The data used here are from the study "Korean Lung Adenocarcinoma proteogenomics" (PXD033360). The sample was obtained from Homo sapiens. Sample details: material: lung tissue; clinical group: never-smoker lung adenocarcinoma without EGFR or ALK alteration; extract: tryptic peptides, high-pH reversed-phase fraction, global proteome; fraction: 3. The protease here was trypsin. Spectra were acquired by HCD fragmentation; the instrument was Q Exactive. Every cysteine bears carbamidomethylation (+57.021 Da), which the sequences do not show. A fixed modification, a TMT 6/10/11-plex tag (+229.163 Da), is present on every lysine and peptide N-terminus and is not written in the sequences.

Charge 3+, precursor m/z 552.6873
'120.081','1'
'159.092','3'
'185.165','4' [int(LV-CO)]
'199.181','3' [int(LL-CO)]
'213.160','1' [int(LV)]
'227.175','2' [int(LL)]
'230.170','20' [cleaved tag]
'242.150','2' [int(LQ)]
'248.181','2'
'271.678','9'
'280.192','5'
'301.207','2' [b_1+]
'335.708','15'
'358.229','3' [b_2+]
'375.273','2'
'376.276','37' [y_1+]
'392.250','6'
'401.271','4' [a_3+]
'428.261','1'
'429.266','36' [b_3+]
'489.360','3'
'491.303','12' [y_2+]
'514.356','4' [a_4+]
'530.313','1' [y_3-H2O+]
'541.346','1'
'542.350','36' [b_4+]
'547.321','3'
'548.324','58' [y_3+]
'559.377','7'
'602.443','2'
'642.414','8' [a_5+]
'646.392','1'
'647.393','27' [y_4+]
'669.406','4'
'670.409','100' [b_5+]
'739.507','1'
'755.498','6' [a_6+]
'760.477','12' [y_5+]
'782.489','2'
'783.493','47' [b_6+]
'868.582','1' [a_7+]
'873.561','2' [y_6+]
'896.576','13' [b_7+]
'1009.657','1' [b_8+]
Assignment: AGALQLLLVGDK [99%]
Modified residues: only the fixed ones | Chemical formula: C70[13C]8H136N16[15N]2O20 | Precursor error: +0.8 ppm | Matched intensity: 87% | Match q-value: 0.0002 | Precursor neutral mass: 1655.040 Da | Order not fixed by the main ion series: none